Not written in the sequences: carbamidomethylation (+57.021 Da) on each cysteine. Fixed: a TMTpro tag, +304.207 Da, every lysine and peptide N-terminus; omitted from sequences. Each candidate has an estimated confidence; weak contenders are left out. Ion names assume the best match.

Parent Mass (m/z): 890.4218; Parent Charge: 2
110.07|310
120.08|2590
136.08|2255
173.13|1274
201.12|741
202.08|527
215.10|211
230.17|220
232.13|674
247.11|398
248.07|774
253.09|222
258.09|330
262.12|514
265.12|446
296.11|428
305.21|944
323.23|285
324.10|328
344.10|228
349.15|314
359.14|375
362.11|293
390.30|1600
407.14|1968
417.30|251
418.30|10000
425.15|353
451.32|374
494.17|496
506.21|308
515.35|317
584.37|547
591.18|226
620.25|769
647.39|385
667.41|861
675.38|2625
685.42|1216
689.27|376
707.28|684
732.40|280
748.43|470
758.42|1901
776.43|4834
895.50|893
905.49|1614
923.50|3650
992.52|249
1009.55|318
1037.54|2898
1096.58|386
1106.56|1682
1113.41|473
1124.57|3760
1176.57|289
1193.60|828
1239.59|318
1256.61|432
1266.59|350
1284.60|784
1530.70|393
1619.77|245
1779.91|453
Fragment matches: 232.13 y2, 418.30 b1, 515.35 b2, 675.38 b3, 776.43 b4, 923.50 b5, 1037.54 b6, 1124.57 b7, 1284.60 b8, 215.10 y2-NH3, 758.42 b4-H2O, 905.49 b5-H2O, 1106.56 b7-H2O, 1266.59 b8-H2O, 1530.70 b10-H2O, 390.30 a1, 647.39 a3, 748.43 a4, 895.50 a5, 1009.55 a6, 1096.58 a7, 1256.61 a8, 173.13 internal-TV-CO, 201.12 internal-TV, 202.08 internal-NS, 247.11 internal-YT-H2O, 248.07 internal-SC, 258.09 internal-PC, 262.12 internal-FN, 265.12 internal-YT, 296.11 internal-CY-CO, 324.10 internal-CY, 344.10 internal-NSC-H2O, 349.15 internal-FNS, 359.14 internal-PCT, 362.11 internal-NSC, 407.14 internal-CYT-H2O, 425.15 internal-CYT, 506.21 internal-PCTF, 620.25 internal-PCTFN, 707.28 internal-PCTFNS, 120.08 immonium F, 136.08 immonium Y, 305.21 intact tag
ID: LPCTFNSCYTVN, 99%
Molecular formula: C71[13C]7H119N17[15N]2O24S2
Calculated monoisotopic mass: 1778.8292 Da
Matched intensity: 87%
Backbone bonds with an ion: 9 of 11
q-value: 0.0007
Protein's organism: Rattus norvegicus
Neutral mass: 1778.829 Da
Stretches of unproven order: Y9-T10, V11-N12

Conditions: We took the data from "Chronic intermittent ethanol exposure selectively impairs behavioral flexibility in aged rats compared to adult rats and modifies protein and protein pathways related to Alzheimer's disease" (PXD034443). This sample is of Rattus norvegicus origin. Sample details: material: hippocampus; time: aged (70 weeks old at start); tmt mix: ethanol gavage and water gavage rats; fraction: 8. Protease used: trypsin. Mass spectrometer used: Q Exactive HF.